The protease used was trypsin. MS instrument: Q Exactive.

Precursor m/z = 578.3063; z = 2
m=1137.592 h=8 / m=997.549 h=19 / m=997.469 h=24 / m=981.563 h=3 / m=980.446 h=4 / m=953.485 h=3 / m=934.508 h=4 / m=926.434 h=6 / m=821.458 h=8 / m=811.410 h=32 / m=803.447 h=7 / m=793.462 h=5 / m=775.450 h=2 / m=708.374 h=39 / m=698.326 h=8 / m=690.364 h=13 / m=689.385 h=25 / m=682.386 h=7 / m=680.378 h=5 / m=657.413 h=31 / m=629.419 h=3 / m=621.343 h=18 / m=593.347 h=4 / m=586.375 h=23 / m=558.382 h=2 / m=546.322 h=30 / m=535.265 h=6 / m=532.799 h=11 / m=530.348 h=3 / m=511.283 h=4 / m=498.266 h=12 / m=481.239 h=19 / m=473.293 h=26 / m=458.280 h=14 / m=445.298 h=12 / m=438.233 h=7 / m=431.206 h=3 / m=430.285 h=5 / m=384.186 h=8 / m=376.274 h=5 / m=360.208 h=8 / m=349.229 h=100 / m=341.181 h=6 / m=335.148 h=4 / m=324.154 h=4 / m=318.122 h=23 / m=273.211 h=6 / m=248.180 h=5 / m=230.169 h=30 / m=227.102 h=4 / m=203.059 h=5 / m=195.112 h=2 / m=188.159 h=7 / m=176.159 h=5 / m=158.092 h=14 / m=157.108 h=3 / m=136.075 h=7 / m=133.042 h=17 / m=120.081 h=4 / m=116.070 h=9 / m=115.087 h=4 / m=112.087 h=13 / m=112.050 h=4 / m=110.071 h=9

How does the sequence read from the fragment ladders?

The 2+ precursor at m/z 578.3063 corresponds to a neutral mass of 1154.598 Da.

The y ions, taken from the C-terminus, build up from water plus a proton (19.018):
y2 335.148: +316.130 = possibly C(+57.02) + R
y4 535.265: +200.117 = possibly L/I + S, or T + V
y5 698.326: +163.061 = Y
y6 811.410: +113.084 = L/I
Remainder from the last y ion to MH+: 344.20 = D with the terminal +229.16

b series from the N-terminal end, starting value H+ (1.007):
b2 458.280: +457.273 = possibly D + L/I, or E + V, or M + P, after taking off the terminal +229.16
b3 621.343: +163.063 = Y
b4 708.374: +87.031 = S
b5 821.458: +113.084 = L/I
MH+ minus water minus the last b ion: 316.14 = possibly C(+57.02) + R

These steps get as far as [TMT6plex]-DLYSL<gap 316.130>, leaving the gaps open. Read L as L or I.

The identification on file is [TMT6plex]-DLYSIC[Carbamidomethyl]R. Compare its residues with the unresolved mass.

316.130 = C[Carbamidomethyl]R (calculated 316.132)
Whole peptide: calculated 1154.596 Da, measured 1154.598.

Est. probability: 99%
Matched peaks: 335.15 y2, 535.27 y4, 698.33 y5, 811.41 y6, 458.28 b2, 621.34 b3, 708.37 b4, 821.46 b5, 157.11 y1-H2O, 158.09 y1-NH3, 318.12 y2-NH3, 431.21 y3-NH3, 690.36 b4-H2O, 803.45 b5-H2O, 430.29 a2, 593.35 a3, 680.38 a4, 793.46 a5, 112.09 imm R-NH3, 133.04 imm C(cam), 136.08 imm Y, 230.17 intact tag